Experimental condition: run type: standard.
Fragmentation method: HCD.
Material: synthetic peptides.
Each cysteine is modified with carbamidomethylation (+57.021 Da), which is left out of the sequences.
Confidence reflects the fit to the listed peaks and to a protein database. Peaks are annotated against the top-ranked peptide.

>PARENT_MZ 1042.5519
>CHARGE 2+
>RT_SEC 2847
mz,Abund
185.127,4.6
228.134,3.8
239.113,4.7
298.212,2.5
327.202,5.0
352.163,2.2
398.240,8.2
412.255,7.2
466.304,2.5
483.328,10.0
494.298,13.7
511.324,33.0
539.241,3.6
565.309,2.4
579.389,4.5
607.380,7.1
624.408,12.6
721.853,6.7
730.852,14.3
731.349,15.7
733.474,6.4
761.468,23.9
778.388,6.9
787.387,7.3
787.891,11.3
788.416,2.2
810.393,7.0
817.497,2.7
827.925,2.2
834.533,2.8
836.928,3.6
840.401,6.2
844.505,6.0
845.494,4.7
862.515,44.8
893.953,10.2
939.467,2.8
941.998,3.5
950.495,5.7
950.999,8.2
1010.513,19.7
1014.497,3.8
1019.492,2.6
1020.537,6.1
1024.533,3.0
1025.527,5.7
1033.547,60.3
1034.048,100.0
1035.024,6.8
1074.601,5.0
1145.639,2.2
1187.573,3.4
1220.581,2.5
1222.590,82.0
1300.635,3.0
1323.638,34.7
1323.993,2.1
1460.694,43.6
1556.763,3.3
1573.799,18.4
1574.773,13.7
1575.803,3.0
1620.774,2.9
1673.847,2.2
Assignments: 539.241 [y4], 840.401 [y7], 939.467 [y8], 1010.513 [y9], 1222.590 [y11], 1323.638 [y12], 1460.694 [y13], 730.852 [y13^2], 1573.799 [y14], 787.387 [y14^2], 836.928 [y15^2], 893.953 [y16^2], 950.495 [y17^2], 185.127 [b2], 298.212 [b3], 412.255 [b4], 511.324 [b5], 624.408 [b6], 761.468 [b7], 862.515 [b8], 1074.601 [b10], 1145.639 [b11], 721.853 [y13-H2O^2], 1556.763 [y14-NH3], 778.388 [y14-H2O^2], 827.925 [y15-H2O^2], 494.298 [b5-NH3], 607.380 [b6-NH3], 844.505 [b8-H2O], 845.494 [b8-NH3], 483.328 [a5], 733.474 [a7], 1033.547 [precursor-H2O^2], 1034.048 [precursor-NH3^2], 228.134 [internal LN], 239.113 [internal HT], 327.202 [internal LNV], 731.349 [y13^2 13C], 787.891 [y14^2 13C], 950.999 [y17^2 13C]
Candidate: ALLNVIHTPDAVTSLCFGR (confident, 99%)
Elemental formula: C92H150N26O27S
Intensity explained: 87%
Neutral mass: 2083.089 Da
Residues the ladder does not order: A1-L2, P9-D10, T13-L15, C16-R19